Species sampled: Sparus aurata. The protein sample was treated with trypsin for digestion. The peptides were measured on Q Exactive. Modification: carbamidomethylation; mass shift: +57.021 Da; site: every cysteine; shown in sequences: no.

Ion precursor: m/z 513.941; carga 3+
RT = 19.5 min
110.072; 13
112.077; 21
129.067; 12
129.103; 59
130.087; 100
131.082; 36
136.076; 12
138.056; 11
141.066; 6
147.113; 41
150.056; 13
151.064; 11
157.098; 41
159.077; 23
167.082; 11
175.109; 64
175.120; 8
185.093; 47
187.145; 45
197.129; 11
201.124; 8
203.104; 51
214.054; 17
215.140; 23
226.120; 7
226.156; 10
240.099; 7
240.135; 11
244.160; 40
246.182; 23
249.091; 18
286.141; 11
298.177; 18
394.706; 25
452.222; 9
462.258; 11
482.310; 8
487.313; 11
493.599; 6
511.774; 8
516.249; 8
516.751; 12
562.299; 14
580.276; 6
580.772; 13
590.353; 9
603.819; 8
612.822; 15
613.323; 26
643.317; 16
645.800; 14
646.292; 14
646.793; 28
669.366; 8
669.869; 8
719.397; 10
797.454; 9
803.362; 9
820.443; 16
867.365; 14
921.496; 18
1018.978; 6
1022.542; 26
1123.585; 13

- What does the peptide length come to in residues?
  Its length is 14 residues.

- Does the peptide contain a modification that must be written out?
  No modification to report.

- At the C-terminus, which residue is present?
  K = lysine.

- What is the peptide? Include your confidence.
  - TTITTTTTEKSEVK 99%

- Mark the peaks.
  [(147.113, "y1 +K"), (246.182, "y2 +V"), (462.258, "y4 +SE"), (590.353, "y5 +K"), (719.397, "y6 +E"), (820.443, "y7 +T"), (921.496, "y8 +T"), (1022.542, "y9 +T"), (511.774, "y9 2+"), (1123.585, "y10 +T"), (562.299, "y10 2+"), (612.822, "y11 2+ +T"), (669.366, "y12 2+ +I"), (203.104, "b2 +TT"), (129.103, "y1-H2O"), (130.087, "y1-NH3"), (603.819, "y11-H2O 2+"), (185.093, "b2-H2O"), (298.177, "b3-H2O"), (175.109, "a2"), (187.145, "int TI-CO"), (197.129, "int TI-H2O"), (215.140, "int TI"), (669.869, "y12 2+ M+1")]